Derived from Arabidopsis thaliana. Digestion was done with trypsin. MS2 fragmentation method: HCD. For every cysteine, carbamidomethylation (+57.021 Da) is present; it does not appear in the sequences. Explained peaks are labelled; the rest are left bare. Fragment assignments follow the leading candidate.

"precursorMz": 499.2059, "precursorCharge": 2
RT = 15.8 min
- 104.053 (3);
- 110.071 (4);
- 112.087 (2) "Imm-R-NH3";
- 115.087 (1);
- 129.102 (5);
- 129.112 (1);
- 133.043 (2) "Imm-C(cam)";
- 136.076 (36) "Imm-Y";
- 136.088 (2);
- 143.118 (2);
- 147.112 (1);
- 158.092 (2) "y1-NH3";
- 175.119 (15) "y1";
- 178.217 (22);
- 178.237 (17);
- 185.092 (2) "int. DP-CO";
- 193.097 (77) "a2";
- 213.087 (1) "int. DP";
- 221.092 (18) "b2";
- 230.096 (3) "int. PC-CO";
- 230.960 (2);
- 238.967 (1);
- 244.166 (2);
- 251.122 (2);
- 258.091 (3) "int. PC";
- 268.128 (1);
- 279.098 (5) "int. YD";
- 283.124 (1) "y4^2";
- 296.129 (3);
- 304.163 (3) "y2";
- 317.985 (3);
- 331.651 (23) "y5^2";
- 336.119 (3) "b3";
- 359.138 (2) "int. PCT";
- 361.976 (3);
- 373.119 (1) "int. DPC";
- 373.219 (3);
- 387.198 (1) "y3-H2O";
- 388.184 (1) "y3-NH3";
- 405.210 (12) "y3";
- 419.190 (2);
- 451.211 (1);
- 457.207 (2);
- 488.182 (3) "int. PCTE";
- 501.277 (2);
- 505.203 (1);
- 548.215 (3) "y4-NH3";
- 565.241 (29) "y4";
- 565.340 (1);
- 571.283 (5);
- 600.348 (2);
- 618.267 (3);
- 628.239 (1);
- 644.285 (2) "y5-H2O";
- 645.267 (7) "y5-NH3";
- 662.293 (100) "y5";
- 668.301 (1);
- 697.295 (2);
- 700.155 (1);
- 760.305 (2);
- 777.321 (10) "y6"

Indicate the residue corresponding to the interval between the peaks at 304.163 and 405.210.
Observed 101.047, residue mass 101.048, matched to threonine (T).

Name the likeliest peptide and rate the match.
GYDPCTER
Probability correct: 99%

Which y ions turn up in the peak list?
y1, y2, y3, y4, y5 and y6.

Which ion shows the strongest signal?
m/z: 662.293 | Ion: y5 | Description: the last 5 residues (PCTER), charge 1+